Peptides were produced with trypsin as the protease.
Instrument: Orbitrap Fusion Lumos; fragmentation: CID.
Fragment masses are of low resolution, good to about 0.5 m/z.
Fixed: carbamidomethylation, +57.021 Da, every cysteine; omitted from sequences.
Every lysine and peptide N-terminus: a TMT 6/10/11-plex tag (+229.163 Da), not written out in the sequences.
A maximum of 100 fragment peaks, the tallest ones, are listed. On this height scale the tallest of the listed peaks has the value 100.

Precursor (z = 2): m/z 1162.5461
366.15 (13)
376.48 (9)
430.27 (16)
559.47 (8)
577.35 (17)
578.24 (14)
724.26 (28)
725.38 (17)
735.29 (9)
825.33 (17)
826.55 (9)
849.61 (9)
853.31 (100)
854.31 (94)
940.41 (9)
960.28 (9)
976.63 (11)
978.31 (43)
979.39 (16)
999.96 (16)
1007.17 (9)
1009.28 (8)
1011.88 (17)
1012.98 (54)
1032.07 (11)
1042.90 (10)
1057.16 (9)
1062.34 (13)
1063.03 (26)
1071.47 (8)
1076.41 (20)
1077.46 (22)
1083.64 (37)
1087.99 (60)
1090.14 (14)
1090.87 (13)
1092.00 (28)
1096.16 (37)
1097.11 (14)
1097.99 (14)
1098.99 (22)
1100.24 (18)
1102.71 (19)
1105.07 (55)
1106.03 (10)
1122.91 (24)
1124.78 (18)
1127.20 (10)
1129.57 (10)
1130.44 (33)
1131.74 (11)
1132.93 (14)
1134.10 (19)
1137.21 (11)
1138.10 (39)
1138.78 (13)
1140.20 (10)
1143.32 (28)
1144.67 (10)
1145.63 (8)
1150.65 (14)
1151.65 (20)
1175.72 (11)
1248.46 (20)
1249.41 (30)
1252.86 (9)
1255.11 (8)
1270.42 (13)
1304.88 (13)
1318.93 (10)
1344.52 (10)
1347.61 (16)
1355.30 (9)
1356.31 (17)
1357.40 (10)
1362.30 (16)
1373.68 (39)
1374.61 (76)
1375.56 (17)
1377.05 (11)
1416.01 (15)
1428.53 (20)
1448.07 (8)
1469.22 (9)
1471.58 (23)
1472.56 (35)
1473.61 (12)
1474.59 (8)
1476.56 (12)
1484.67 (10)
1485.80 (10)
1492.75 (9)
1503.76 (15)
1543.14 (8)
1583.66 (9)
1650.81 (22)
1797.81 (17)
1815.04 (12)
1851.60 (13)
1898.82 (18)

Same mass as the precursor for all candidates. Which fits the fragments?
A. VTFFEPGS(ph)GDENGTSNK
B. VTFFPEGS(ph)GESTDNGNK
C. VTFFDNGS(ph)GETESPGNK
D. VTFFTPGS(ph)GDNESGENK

Result: A, VTFFEPGS(ph)GDENGTSNK. The counts of b and y ions that match are 12 for A, 9 for B, 6 for C and 7 for D.

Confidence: very high
Assigned peaks: b2 at 430.27 | y3 or b3 at 577.35 | b4 at 724.26 | b4 13C at 725.38 | y5 at 735.29 | a5 or y14-H3PO4++ at 825.33 | b5 at 853.31 | y7-H2O at 960.28 | y7 at 978.31 | b8-H3PO4 or y8-NH3 at 1076.41 | b10-H3PO4 at 1248.46 | y12-H3PO4 at 1373.68 | y11 at 1374.61 | y11 13C at 1375.56 | y12 at 1471.58